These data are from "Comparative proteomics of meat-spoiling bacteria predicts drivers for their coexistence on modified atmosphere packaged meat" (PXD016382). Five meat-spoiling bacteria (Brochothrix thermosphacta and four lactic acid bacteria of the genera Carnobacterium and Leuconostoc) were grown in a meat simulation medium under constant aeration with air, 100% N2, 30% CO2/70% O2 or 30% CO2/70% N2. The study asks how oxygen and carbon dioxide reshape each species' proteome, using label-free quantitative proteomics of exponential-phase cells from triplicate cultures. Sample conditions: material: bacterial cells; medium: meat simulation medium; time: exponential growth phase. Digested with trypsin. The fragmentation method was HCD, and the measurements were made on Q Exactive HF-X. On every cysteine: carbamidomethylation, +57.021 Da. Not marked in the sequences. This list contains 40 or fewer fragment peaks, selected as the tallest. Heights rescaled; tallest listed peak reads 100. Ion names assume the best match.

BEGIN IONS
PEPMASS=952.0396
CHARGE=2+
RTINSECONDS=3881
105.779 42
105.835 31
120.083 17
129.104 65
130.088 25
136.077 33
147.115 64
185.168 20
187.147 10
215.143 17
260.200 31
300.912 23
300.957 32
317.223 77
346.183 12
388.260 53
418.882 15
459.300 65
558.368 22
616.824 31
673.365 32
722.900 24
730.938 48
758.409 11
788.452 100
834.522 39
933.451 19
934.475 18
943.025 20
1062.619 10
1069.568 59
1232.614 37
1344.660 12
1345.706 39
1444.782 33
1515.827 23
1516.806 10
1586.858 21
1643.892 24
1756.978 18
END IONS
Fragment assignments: 147.115 is y(1) +K, 260.200 is y(2) +L, 317.223 is y(3) +G, 388.260 is y(4) +A, 459.300 is y(5) +A, 558.368 is y(6) +V, 834.522 is y(8) +YL, 1062.619 is y(10) +LD, 730.938 is y(13)²⁺ +REL, 788.452 is y(14)²⁺ +D, 1069.568 is b(9), 1232.614 is b(10) +Y, 616.824 is b(10)²⁺, 1345.706 is b(11) +L, 673.365 is b(11)²⁺, 1444.782 is b(12) +V, 722.900 is b(12)²⁺, 1515.827 is b(13) +A, 758.409 is b(13)²⁺, 1586.858 is b(14) +A, 1643.892 is b(15) +G, 1756.978 is b(16) +L, 129.104 is y(1)-H2O, 130.088 is y(1)-NH3, 185.168 is a(2), 943.025 is p-H2O²⁺, 136.077 is Y immonium
Candidates:
  VLDDRELLDYLVAAGLK - firm, 99%
Monoisotopic mass: 1902.0462 Da
Share of listed intensity explained: 80%
Protein: Manganese transport regulator (RAK27_06355, A0AAW9K1T2)
Precursor neutral mass: 1902.065 Da